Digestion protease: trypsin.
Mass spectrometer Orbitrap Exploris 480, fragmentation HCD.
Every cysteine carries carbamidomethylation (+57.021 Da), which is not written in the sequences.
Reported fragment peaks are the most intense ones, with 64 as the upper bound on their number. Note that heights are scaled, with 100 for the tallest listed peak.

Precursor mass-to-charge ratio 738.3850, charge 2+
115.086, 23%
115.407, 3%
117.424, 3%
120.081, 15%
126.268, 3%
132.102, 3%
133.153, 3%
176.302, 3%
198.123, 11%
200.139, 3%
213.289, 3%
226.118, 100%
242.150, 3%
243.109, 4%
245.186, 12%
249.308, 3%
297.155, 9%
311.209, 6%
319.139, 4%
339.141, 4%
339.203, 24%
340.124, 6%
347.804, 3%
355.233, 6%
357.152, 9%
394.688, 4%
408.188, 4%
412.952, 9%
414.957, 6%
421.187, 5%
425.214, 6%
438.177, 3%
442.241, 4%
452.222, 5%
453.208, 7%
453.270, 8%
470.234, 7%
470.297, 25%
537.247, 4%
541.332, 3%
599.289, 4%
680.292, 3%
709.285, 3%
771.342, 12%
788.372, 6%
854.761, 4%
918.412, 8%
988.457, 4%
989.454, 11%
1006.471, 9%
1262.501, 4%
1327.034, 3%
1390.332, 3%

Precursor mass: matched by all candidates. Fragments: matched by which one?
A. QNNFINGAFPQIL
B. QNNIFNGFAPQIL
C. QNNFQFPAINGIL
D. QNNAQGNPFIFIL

B: QNNIFNGFAPQIL. Matched b and y fragment ions: 7 for A, 9 for B, 4 for C and 4 for D.

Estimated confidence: 0.99
Labelled peaks: 470.30 y4 | 339.20 internal-PQI | 120.08 immonium F | 771.34 b7-NH3 | 245.19 y2 | 989.45 b9-NH3 | 1006.47 b9 | 357.15 b3 | 297.16 internal-APQ | 918.41 b8-NH3 | 453.27 y4-NH3 | 470.23 b4 | 453.21 b4-NH3 | 340.12 b3-NH3 | 788.37 b7 | 355.23 y3-H2O | 452.22 b4-H2O | 442.24 a4 | 988.46 b9-H2O | 243.11 b2 | 339.14 b3-H2O | 599.29 b5-H2O | 319.14 internal-FNG | 132.10 y1 | 541.33 y5